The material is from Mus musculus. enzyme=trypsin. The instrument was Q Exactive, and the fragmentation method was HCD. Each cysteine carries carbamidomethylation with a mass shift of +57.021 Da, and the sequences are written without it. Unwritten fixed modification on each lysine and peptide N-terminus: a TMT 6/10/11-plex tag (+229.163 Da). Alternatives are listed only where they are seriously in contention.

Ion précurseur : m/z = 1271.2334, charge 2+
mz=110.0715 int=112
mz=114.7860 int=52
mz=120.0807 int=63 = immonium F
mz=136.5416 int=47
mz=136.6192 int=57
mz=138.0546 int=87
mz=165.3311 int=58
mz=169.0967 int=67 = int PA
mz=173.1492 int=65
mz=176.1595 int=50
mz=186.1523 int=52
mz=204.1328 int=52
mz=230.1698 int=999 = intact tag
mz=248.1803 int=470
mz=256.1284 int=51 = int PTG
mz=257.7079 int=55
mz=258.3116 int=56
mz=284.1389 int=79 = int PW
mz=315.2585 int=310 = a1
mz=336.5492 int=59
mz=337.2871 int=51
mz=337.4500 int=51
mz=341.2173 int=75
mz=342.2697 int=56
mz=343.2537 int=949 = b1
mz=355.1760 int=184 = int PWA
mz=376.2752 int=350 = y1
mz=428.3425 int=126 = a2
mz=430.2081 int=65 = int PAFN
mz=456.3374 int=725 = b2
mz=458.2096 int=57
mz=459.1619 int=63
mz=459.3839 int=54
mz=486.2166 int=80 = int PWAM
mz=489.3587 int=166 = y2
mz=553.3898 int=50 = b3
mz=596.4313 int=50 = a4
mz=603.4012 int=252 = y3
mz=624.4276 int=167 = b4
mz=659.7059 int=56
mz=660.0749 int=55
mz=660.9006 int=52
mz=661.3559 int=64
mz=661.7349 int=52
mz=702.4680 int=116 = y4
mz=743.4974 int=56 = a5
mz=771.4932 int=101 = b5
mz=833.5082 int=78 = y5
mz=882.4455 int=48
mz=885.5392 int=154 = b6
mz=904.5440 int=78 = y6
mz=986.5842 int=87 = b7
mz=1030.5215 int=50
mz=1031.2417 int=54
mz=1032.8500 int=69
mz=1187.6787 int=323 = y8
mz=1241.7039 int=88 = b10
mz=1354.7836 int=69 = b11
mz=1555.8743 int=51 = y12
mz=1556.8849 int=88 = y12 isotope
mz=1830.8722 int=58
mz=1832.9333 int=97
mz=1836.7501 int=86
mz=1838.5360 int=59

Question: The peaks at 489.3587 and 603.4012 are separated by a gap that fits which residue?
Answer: The separation is 114.0425, consistent with asparagine (N) at residue mass 114.0429.

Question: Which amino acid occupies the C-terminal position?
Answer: It is lysine (K).

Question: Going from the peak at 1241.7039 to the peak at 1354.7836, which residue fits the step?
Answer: For a gap of 113.0797, the match is leucine or isoleucine (L/I), with residue mass 113.0841.

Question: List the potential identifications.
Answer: LLPAFNTPTGIPWAMVNLK
Confidence: confident
Close rivals: none

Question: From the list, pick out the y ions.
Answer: y1, y2, y3, y4, y5, y6, y8 and y12.

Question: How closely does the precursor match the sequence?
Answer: The calculated m/z comes out at 1271.2370, for an error of -2.8 ppm.

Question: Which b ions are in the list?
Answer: b1, b2, b3, b4, b5, b6, b7, b10 and b11.

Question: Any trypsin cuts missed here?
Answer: No site was missed.